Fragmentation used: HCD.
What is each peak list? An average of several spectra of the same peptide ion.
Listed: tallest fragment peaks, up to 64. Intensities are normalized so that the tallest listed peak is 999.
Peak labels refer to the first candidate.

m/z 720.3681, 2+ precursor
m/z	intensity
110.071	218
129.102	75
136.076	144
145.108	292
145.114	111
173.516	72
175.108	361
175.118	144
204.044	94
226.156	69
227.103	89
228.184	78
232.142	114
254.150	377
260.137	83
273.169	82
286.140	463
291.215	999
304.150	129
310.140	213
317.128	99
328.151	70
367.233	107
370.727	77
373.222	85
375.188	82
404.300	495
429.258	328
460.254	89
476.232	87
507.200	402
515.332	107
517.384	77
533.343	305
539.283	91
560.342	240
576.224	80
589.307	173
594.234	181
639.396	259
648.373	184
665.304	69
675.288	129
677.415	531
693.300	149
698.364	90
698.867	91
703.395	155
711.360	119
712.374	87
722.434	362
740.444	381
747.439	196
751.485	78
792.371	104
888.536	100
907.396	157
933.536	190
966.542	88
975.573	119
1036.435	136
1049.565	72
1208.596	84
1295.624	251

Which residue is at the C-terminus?
Lysine (K)

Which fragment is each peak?
291.215	y1 +K(itraq4)
404.300	y2 +I
533.343	y3 +E
648.373	y4 +D
747.439	y5 +V
933.536	y7 +SV
1208.596	y9 +C(cam)D
232.142	b1 +(itraq4)-S
507.200	b3 +C(cam)D
594.234	b4 +S
693.300	b5 +V
792.371	b6 +V
907.396	b7 +D
1036.435	b8 +E
515.332	y3-H2O
576.224	b4-H2O
675.288	b5-H2O
665.304	a5
711.360	precursor-H2O^2+
145.108	intact tag

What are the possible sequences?
(itraq4)-SC(cam)DSVVDEIK(itraq4) (0.99)